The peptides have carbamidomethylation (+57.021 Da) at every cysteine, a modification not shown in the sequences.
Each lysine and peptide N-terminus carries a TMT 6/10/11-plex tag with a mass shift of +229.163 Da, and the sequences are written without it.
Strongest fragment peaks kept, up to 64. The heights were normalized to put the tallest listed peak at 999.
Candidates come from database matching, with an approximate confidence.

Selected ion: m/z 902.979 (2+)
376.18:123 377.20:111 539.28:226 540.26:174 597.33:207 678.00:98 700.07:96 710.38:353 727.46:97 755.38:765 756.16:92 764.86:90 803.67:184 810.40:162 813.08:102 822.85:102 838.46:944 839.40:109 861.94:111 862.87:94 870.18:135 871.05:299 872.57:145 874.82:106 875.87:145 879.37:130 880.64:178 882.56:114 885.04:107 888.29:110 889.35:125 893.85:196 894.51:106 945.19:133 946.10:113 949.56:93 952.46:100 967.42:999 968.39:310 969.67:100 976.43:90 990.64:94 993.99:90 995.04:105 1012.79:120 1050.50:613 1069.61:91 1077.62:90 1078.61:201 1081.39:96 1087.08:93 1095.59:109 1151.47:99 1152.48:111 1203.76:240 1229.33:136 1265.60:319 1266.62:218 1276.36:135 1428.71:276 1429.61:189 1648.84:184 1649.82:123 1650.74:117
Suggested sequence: FYGLQPDSEYK 99%
Modified residues: only the fixed ones | Matched intensity: 50% | Cleavages seen: 8 of 10 | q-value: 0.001 | From protein: Collagen alpha-1(XIV) chain (COL14A1, Q05707) | Position in protein: 974-984 | Observed mass: 1803.943 Da | Peptide ends: one end was not made by the enzyme | Residues the ladder does not order: P6-D7, S8-E9
Peak assignments:
m/z 376.18: y1
m/z 539.28: y2
m/z 755.38: y4
m/z 967.42: y6
m/z 1095.59: y7
m/z 1265.60: y9
m/z 1428.71: y10
m/z 377.20: b1
m/z 540.26: b2
m/z 597.33: b3
m/z 710.38: b4
m/z 838.46: b5
m/z 1050.50: b7
m/z 810.40: a5
m/z 893.85: p-H2O 2+
m/z 839.40: b5 isotope
m/z 968.39: y6 isotope

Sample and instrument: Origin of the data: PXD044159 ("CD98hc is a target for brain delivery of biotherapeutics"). Taxon: Homo sapiens. Protein cleavage by trypsin. Precursors were fragmented using CID; instrument: Orbitrap Fusion. The fragment scans are low resolution (about ±0.5 m/z).